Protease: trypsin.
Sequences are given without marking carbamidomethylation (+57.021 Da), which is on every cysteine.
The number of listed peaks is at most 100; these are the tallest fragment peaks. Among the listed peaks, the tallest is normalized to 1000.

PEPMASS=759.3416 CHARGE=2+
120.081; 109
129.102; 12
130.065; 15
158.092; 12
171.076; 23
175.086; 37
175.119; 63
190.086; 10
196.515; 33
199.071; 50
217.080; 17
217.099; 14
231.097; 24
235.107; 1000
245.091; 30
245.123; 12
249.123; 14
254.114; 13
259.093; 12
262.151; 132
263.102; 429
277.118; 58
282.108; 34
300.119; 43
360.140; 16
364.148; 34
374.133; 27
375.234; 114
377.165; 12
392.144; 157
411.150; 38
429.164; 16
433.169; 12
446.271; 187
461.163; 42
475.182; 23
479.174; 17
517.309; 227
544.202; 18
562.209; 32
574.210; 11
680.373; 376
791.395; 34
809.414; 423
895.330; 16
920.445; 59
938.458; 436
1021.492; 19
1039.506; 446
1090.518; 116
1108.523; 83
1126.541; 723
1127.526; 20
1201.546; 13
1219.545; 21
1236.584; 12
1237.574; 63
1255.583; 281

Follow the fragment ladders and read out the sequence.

Given a precursor m/z of 759.3416 and a charge of 2+, the neutral mass equals 1516.669 Da.

Series: y; read from: C-terminus; start: water plus a proton (19.018):
y1 175.119: +156.101 = R
y2 262.151: +87.032 = S
y3 375.234: +113.083 = L/I
y4 446.271: +71.037 = A
y5 517.309: +71.038 = A
y6 680.373: +163.064 = Y
y7 809.414: +129.041 = E
y8 938.458: +129.044 = E
y9 1039.506: +101.048 = T
y10 1126.541: +87.035 = S
y11 1255.583: +129.042 = E
Going from the last y ion to the whole peptide (MH+): 262.09 = a gap that fits D + F, or M + M (order open)

b ions: N-terminus first, starting mass one proton (1.007):
b2 263.102: +262.095 = a gap that fits D + F, or M + M (order open)
b3 392.144: +129.042 = E
b4 479.174: +87.030 = S

Putting the steps together: [gap 262.095]ESTEEYAALSR. This is not a full sequence. Leu and Ile weigh the same, so both are written L.

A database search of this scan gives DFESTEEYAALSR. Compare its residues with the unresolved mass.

262.095: DF, 262.095 by calculation
Total: 1516.668 Da calculated, 1516.669 Da from the precursor.

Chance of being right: 99%
Identified fragments: 235.11: a2, 1126.54: y10, 1039.51: y9, 938.46: y8, 263.10: b2, 809.41: y7, 680.37: y6, 1255.58: y11, 517.31: y5, 446.27: y4, 392.14: b3, 262.15: y2, 375.23: y3, 120.08: imm. F, 1108.52: y10-H2O, 1237.57: y11-H2O, 175.12: y1, 920.45: y8-H2O, 277.12: int FE, 199.07: int ES-H2O, 461.16: b4-H2O, 364.15: a3, 562.21: b5-H2O, 245.09: b2-H2O, 374.13: b3-H2O, 231.10: int TE, 1021.49: y9-H2O, 479.17: b4, 217.08: int ES, 360.14: int TEE, 249.12: int FE-CO, 259.09: int EE, 158.09: y1-NH3, 245.12: y2-NH3